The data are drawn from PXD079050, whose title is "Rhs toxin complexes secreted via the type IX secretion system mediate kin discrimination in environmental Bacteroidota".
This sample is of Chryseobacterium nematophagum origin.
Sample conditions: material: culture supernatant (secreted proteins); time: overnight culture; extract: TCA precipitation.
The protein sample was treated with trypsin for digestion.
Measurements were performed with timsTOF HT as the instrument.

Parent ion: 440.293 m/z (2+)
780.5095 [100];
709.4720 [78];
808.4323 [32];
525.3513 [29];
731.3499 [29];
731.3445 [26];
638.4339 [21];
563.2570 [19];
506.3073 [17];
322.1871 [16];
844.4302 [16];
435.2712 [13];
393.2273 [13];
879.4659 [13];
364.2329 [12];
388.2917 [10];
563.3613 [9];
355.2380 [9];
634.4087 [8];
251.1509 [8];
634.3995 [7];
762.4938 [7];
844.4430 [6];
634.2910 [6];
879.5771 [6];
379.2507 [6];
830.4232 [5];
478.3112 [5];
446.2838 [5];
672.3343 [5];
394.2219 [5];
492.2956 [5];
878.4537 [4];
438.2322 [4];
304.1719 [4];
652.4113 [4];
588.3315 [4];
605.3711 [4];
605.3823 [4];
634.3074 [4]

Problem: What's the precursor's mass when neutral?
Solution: Computed: 878.571 Da. Method: (m/z − 1.00728) × 2.

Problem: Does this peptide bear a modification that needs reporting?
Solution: No, none.

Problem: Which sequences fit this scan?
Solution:
1. VAALHLKK (prob. 99%)

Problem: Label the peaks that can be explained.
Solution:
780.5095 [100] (y7);
709.4720 [78] (y6);
808.4323 [32] (?);
525.3513 [29] (y4);
731.3499 [29] (?);
731.3445 [26] (?);
638.4339 [21] (y5);
563.2570 [19] (?);
506.3073 [17] (?);
322.1871 [16] (ALH internal);
844.4302 [16] (?);
435.2712 [13] (ALHL internal);
393.2273 [13] (AALH internal);
879.4659 [13] (?);
364.2329 [12] (LHL internal);
388.2917 [10] (y3);
563.3613 [9] (?);
355.2380 [9] (b4);
634.4087 [8] (?);
251.1509 [8] (LH internal);
634.3995 [7] (?);
762.4938 [7] (?);
844.4430 [6] (?);
634.2910 [6] (?);
879.5771 [6] (precursor);
379.2507 [6] (?);
830.4232 [5] (?);
478.3112 [5] (?);
446.2838 [5] (?);
672.3343 [5] (?);
394.2219 [5] (?);
492.2956 [5] (b5);
878.4537 [4] (?);
438.2322 [4] (?);
304.1719 [4] (?);
652.4113 [4] (?);
588.3315 [4] (?);
605.3711 [4] (?);
605.3823 [4] (b6);
634.3074 [4] (?)